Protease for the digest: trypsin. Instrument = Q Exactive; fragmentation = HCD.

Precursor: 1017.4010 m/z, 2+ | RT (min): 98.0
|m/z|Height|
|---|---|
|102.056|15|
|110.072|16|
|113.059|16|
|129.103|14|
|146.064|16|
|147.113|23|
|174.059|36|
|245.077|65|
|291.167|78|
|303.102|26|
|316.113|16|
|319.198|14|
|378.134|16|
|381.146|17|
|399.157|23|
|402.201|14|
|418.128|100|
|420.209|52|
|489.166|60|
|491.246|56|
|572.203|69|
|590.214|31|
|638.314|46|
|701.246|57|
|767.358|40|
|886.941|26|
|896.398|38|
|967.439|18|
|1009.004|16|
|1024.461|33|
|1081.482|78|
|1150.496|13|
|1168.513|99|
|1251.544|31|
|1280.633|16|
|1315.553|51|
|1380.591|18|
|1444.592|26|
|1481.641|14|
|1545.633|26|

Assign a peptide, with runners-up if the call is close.
[Acetyl]-MEDATEM[Oxidation]SGGAEEFAEGSK
Match confidence: very strong
Close rivals: none

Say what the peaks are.
102.056: E immonium; 129.103: y1-H2O; 146.064: a1; 147.113: y1; 174.059: b1; 245.077: int ED; 291.167: y3; 303.102: b2; 316.113: int EDA; 378.134: int TEM[Oxidation]; 402.201: y4-H2O; 418.128: b3; 420.209: y4; 489.166: b4; 491.246: y5; 572.203: b5-H2O; 590.214: b5; 638.314: y6; 701.246: b6-H2O; 767.358: y7; 896.398: y8; 967.439: y9; 1024.461: y10; 1081.482: y11; 1150.496: y12-H2O; 1168.513: y12; 1251.544: y13-CH4SO; 1315.553: y13; 1380.591: y14-CH4SO; 1444.592: y14; 1481.641: y15-CH4SO; 1545.633: y15